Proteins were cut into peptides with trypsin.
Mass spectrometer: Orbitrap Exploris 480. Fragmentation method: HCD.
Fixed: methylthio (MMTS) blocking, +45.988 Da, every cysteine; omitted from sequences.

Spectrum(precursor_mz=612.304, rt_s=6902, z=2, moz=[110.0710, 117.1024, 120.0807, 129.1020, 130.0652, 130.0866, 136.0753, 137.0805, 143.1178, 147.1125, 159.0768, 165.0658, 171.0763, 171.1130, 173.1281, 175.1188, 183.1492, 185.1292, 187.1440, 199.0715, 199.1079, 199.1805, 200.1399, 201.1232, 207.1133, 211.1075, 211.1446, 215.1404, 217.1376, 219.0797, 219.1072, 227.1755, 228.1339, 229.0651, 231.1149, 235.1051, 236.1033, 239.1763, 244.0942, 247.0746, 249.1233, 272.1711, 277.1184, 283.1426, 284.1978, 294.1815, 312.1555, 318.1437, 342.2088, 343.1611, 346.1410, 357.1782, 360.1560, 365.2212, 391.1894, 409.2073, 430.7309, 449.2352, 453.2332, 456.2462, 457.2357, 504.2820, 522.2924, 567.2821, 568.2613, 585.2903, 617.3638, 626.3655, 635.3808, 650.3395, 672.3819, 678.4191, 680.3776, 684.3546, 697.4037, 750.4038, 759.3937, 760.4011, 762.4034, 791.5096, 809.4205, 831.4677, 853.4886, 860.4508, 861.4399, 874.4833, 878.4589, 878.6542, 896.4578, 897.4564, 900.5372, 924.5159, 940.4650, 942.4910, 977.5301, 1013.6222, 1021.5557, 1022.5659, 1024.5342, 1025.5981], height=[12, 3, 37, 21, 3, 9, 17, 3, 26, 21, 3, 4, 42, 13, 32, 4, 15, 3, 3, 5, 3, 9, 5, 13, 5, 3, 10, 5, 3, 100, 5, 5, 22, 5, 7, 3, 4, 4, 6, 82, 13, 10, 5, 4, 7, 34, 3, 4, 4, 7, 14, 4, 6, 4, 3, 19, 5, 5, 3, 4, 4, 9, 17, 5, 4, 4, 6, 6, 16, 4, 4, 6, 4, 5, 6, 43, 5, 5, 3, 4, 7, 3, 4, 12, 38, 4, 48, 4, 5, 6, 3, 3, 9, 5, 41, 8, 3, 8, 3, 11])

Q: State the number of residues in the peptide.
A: It has 10 residues.

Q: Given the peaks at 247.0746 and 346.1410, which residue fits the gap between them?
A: The distance between the peaks is 99.0664, which fits the residue mass of valine (V), 99.0684.

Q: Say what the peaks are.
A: 147.11 -> y1 | 294.18 -> y2 | 409.21 -> y3 | 522.29 -> y4 | 635.38 -> y5 | 750.40 -> y6 | 878.46 -> y7 | 977.53 -> y8 | 247.07 -> b2 | 346.14 -> b3 | 129.10 -> y1-H2O | 130.09 -> y1-NH3 | 504.28 -> y4-H2O | 617.36 -> y5-H2O | 860.45 -> y7-H2O | 861.44 -> y7-NH3 | 430.73 -> y7-H2O^2+ | 229.07 -> b2-H2O | 219.08 -> a2 | 199.18 -> LL-CO internal | 200.14 -> VQ-CO internal | 227.18 -> LL internal | 228.13 -> VQ internal | 231.11 -> MV internal | 244.09 -> QD internal | 343.16 -> VQD internal | 357.18 -> QDL internal | 456.25 -> VQDL internal | 120.08 -> F immonium

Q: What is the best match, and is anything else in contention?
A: {"DMVQDLLDFK": "almost certain, 99%"}

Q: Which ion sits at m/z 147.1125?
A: The identity of the m/z 147.1125 peak is y1: the last residue (K), charge 1+.

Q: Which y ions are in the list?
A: y1, y2, y3, y4, y5, y6, y7 and y8.

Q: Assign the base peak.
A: m/z 219.0797: a2, the first 2 residues (DM), charge 1+, minus CO.